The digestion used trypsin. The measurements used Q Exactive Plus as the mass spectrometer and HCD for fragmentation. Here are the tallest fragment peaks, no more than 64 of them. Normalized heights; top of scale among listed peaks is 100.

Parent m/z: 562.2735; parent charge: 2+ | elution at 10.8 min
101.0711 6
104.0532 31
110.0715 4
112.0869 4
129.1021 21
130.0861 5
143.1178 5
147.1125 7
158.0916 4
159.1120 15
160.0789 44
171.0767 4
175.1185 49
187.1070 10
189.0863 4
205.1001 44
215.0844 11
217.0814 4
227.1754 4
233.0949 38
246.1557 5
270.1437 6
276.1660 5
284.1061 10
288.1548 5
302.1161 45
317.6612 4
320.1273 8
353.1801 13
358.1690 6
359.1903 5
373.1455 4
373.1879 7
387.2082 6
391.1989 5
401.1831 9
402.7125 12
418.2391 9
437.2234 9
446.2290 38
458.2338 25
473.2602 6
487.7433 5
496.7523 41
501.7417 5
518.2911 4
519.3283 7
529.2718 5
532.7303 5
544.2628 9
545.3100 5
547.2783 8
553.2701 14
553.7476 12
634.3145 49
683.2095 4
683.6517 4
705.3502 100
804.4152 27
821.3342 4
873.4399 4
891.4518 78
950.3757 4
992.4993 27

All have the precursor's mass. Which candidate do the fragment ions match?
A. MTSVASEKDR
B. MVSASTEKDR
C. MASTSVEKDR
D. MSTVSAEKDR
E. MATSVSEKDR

Which one? A, MTSVASEKDR. b and y ions matched in the spectrum: 15 for A, 5 for B, 5 for C, 10 for D and 7 for E.

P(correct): 0.99
Fragment matches:
  104.0532 immonium M
  112.0869 immonium R-NH3
  158.0916 y1-NH3
  159.1120 SV-CO internal
  171.0767 TS-H2O internal
  175.1185 y1
  187.1070 SV internal
  189.0863 TS internal
  205.1001 a2
  215.0844 b2-H2O
  217.0814 SE internal
  233.0949 b2
  270.1437 TSV-H2O internal
  288.1548 TSV internal
  302.1161 b3-H2O
  317.6612 y5++
  320.1273 b3
  353.1801 y6++
  359.1903 TSVA internal
  401.1831 b4-H2O
  402.7125 y7++
  418.2391 y3
  437.2234 y8-H2O++
  446.2290 y8++
  487.7433 y9-H2O++
  496.7523 y9++
  529.2718 y4-H2O
  547.2783 y4
  553.2701 precursor-H2O++
  634.3145 y5
  705.3502 y6
  804.4152 y7
  873.4399 y8-H2O
  891.4518 y8
  992.4993 y9